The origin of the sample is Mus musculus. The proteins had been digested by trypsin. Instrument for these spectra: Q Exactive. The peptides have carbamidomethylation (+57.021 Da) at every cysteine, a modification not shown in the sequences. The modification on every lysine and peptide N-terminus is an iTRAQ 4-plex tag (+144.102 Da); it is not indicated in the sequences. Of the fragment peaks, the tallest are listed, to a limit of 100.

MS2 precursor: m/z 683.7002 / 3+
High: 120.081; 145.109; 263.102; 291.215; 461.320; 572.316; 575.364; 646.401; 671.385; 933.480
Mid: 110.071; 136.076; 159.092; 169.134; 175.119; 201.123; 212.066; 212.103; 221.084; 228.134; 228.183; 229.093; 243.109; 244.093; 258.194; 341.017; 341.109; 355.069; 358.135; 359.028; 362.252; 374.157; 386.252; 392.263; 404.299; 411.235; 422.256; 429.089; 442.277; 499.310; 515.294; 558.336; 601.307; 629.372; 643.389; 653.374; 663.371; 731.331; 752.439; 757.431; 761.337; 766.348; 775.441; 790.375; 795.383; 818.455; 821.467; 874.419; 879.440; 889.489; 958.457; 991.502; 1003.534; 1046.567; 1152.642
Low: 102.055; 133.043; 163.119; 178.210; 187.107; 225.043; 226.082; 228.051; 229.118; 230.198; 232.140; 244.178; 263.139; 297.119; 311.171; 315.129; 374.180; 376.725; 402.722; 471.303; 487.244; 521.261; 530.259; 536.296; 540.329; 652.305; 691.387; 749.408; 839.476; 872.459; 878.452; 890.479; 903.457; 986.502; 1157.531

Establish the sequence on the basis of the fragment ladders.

A neutral mass of 2048.079 Da follows from the precursor at m/z 683.7002 with charge 3+.

y series, read from the C-terminus, beginning at water plus a proton (19.018):
y1 291.215: +272.197 = K(+144.10)
y2 404.299: +113.084 = L/I
y3 461.320: +57.021 = G
y4 575.364: +114.044 = N
y5 646.401: +71.037 = A
y6 775.441: +129.040 = E
y7 889.489: +114.048 = N
y8 1003.534: +114.045 = N
Gap from the last y ion to MH+: 1045.55 = unidentified residues

In the b series, reading runs from the N-terminus and begins at a proton (1.007):
b1 258.194: +257.187 = L/I with the terminal +144.10
b2 386.252: +128.058 = Q
b3 515.294: +129.042 = E
b4 572.316: +57.022 = G
b5 671.385: +99.069 = V
b6 818.455: +147.070 = F
b7 933.480: +115.025 = D
b8 1046.567: +113.087 = L/I

This spectrum was matched to IQEGVFDINNEANGIK, which has a computed mass of 2048.078 Da. Note that the steps do not separate L from I.

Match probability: 99%
Peaks accounted for: 102.055 is imm E | 120.081 is imm F | 145.109 is whole tag | 201.123 is int DI-CO | 226.082 is int NE-H2O | 228.134 is int IN | 229.093 is int NN | 229.118 is int DI | 230.198 is a1 | 243.109 is int ANG | 244.093 is int NE | 258.194 is b1 | 263.102 is int FD | 291.215 is y1 | 297.119 is int QEG-H2O | 315.129 is int QEG | 358.135 is int NNE | 386.252 is b2 | 404.299 is y2 | 461.320 is y3 | 515.294 is b3 | 558.336 is y4-NH3 | 572.316 is b4 | 575.364 is y4 | 629.372 is y5-NH3 | 643.389 is a5 | 646.401 is y5 | 653.374 is b5-H2O | 671.385 is b5 | 757.431 is y6-H2O | 775.441 is y6 | 818.455 is b6 | 872.459 is y7-NH3 | 889.489 is y7 | 933.480 is b7 | 986.502 is y8-NH3 | 1003.534 is y8 | 1046.567 is b8